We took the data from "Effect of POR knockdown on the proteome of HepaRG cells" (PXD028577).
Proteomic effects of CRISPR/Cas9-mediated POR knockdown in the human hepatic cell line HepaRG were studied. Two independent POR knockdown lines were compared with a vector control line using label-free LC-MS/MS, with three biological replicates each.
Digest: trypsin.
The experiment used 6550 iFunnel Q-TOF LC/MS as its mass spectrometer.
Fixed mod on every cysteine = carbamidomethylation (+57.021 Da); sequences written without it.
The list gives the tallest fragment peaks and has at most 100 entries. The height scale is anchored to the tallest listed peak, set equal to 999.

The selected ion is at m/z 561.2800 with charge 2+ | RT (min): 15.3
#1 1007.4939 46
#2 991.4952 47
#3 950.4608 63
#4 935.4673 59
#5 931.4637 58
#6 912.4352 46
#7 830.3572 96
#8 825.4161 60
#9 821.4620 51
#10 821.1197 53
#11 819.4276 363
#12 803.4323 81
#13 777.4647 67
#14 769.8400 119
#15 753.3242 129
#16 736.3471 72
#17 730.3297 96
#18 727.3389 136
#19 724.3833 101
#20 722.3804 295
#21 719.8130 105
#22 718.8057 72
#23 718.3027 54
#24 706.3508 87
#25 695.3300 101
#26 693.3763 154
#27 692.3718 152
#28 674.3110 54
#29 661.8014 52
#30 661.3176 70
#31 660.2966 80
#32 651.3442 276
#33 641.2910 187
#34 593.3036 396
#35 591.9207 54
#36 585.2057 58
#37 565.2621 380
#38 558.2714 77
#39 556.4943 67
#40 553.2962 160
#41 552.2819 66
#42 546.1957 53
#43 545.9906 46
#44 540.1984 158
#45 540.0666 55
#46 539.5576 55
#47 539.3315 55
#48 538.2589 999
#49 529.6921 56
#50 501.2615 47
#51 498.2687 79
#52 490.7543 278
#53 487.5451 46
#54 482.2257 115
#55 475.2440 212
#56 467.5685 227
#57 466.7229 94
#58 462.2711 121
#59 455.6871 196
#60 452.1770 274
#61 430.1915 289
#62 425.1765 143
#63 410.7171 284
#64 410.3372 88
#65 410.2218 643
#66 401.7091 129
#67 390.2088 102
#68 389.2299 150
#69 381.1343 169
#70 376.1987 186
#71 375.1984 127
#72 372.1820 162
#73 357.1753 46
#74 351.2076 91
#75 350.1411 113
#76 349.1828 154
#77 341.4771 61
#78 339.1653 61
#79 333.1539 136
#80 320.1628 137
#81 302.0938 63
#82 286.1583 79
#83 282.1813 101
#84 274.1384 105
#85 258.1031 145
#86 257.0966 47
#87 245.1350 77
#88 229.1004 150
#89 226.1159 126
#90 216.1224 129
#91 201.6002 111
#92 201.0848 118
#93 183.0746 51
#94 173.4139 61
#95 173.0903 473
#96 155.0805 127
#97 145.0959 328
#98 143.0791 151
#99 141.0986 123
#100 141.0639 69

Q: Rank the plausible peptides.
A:
#1 TAEQVMISSR [probable, 90%]

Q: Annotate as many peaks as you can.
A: 349.1828 is y3; 462.2711 is y4; 593.3036 is y5; 692.3718 is y6; 410.7171 is y7^2; 475.2440 is y8^2; 173.0903 is b2; 430.1915 is b4; 660.2966 is b6; 401.7091 is y7-H2O^2; 931.4637 is y8-H2O; 466.7229 is y8-NH3^2; 155.0805 is b2-H2O; 145.0959 is a2; 274.1384 is a3; 552.2819 is parent-H2O^2; 339.1653 is EQV-H2O internal; 357.1753 is EQV internal

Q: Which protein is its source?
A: Flavin-containing monooxygenase 3 (FMO3, P31513), residues 206 to 215.

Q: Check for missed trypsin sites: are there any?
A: Missed sites: 0.

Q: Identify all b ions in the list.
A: b2, b4 and b6.